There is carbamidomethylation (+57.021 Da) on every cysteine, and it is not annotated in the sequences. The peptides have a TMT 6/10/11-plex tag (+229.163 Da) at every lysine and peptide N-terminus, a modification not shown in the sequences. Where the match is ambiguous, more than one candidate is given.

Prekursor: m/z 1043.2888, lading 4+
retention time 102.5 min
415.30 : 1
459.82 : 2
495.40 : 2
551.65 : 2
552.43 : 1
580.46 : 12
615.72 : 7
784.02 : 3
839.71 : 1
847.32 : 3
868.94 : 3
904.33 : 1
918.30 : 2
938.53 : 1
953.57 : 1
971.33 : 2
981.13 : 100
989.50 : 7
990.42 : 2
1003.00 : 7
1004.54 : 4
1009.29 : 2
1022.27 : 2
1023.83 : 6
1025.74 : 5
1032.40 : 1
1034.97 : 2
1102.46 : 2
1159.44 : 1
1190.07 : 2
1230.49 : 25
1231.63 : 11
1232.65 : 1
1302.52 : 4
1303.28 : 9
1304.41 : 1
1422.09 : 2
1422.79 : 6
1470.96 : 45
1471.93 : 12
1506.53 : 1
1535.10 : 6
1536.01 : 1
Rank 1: EEETEAAIGAPPAAPEGPETKPVLM(+15.99)PLTEGPGAEGPR
P(correct): 90%
Modifications: oxidation on M25 | Molecular formula: C176[13C]8H295N43[15N]2O62S | Calculated mass: 4169.1244 Da | Error: +0.4 ppm | Explained intensity: 75% | Protein's organism: Mus musculus | Order taken from the database: E1-E5, P11-A14, P15-R37
Ions assigned: 495.40 [b_7++] | 551.65 [b_8++] | 580.46 [b_9++] | 615.72 [b_10++] | 784.02 [b_14++] | 847.32 [b_5] | 868.94 [y_23+++] | 981.13 [y_27+++] | 989.50 [b_7] | 990.42 [b_7 13C] | 1004.54 [y_28+++] | 1102.46 [b_8] | 1230.49 [b_10] | 1231.63 [b_10 13C] | 1302.52 [y_23++] | 1470.96 [y_27++]

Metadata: Material from Mus musculus was analysed. Enzyme: trypsin. The method of fragmentation was CID. Fragment masses are of low resolution, good to about 0.5 m/z.